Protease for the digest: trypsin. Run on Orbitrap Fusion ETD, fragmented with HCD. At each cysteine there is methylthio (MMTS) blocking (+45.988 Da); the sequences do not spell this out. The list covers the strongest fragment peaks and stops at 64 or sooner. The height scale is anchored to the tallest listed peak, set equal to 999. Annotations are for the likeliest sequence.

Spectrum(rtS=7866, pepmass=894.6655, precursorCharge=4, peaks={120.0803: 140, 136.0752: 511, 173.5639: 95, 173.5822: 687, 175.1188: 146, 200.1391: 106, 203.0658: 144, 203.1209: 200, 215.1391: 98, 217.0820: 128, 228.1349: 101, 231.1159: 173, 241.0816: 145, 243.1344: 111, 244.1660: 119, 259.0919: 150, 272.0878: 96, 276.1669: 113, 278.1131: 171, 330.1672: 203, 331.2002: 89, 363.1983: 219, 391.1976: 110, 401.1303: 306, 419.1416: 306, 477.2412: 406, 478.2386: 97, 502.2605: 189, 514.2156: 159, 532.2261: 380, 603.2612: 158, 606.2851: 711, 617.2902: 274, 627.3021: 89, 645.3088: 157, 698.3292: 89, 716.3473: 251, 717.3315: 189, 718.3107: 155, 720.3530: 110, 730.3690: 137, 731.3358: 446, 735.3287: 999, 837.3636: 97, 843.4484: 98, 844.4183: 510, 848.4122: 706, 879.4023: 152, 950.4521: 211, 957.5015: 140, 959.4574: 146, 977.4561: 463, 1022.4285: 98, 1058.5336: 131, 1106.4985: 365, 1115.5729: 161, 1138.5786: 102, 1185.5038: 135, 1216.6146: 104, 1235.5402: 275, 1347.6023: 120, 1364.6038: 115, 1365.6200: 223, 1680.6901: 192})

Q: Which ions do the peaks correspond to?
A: 136.0752 imm. Y | 175.1188 y_1 | 200.1391 internal-NI-CO | 203.0658 b_2 | 215.1391 internal-TL | 217.0820 internal-SE | 228.1349 internal-NI | 241.0816 internal-EE-H2O | 243.1344 internal-EI | 259.0919 internal-EE | 272.0878 b_3-H2O | 276.1669 y_2 | 278.1131 internal-YN | 330.1672 internal-SEI | 363.1983 y_3 | 391.1976 internal-LYN | 401.1303 b_4-H2O | 419.1416 b_4 | 477.2412 y_4 | 514.2156 b_5-H2O | 532.2261 b_5 | 606.2851 y_5 | 627.3021 b_6-H2O | 645.3088 b_6 | 716.3473 b_7 | 735.3287 y_6 | 848.4122 y_7 | 950.4521 b_9 | 977.4561 y_8 | 1106.4985 y_9 | 1235.5402 y_10 | 1680.6901 y_14

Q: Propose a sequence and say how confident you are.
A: SDSEIIAYALDTLYNIISNDEEEELEENSTR - 99%

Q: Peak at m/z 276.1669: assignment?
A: Assignment for m/z 276.1669: y_2, i.e. the last 2 residues (TR), charge 1+.

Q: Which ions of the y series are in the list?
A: y1, y2, y3, y4, y5, y6, y7, y8, y9, y10 and y14.

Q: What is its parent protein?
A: General vesicular transport factor p115 (Uso1, Q9Z1Z0), residues 74 to 104.

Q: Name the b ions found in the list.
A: b2, b4, b5, b6, b7 and b9.